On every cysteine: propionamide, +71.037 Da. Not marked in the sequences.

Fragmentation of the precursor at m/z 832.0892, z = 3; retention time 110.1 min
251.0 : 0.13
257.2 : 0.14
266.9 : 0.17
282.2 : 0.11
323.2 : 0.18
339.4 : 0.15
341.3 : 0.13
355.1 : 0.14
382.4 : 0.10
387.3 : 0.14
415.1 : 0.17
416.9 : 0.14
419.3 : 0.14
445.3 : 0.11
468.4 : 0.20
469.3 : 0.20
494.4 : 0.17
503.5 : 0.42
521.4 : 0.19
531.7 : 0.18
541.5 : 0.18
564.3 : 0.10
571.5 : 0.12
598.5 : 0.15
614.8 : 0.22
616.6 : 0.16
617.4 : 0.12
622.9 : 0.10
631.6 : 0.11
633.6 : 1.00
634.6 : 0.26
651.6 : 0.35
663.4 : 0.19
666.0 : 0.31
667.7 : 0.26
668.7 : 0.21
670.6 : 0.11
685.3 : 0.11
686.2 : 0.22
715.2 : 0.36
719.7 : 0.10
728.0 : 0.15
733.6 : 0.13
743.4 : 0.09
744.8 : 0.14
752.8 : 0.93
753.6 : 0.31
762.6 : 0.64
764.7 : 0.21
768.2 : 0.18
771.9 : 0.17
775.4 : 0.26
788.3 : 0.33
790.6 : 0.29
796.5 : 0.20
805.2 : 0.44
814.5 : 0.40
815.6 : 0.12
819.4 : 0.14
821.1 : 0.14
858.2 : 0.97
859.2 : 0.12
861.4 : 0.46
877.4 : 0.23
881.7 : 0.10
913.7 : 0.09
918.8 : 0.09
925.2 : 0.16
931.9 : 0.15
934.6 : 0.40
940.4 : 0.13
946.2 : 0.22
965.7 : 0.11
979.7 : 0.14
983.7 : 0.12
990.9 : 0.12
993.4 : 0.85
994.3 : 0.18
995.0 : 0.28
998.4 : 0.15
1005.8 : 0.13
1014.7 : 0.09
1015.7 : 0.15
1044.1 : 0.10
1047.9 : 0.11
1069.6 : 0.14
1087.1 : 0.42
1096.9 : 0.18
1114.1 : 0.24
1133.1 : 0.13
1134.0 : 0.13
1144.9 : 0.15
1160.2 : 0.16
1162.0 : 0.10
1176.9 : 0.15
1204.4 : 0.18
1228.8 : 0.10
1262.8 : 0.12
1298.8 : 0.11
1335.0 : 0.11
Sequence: QGIGLFPSNFVTADLTAEPEM[Oxidation]IK (confidence 98%)
Modifications: oxidation on M21; Formula: C112H176N26O36S; Error: -0.1 ppm; Cleavages seen: 7 of 22; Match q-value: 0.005; Protein's organism: Homo sapiens; Neutral mass: 2493.246 Da; Stretches of unproven order: Q1-L5, P7-T12, A13-D14, T16-A17, P19-K23
Annotation:
b(5)	469.3
b(6)-H2O	598.5
b(6)	616.6
b(12)(2+)	631.6
y(5)	633.6
y(5) iso1	634.6
y(6)	762.6
b(17)-H2O(2+)	858.2
y(8)	934.6
y(17)(2+)	940.4
y(9)	1047.9

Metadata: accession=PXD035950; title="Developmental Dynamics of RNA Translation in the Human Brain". The sample derives from Homo sapiens. Digestion: trypsin. Fragment spectra were generated by CID and measured on LTQ Orbitrap Velos. Low-resolution MS/MS; allow 0.5 m/z on fragment masses.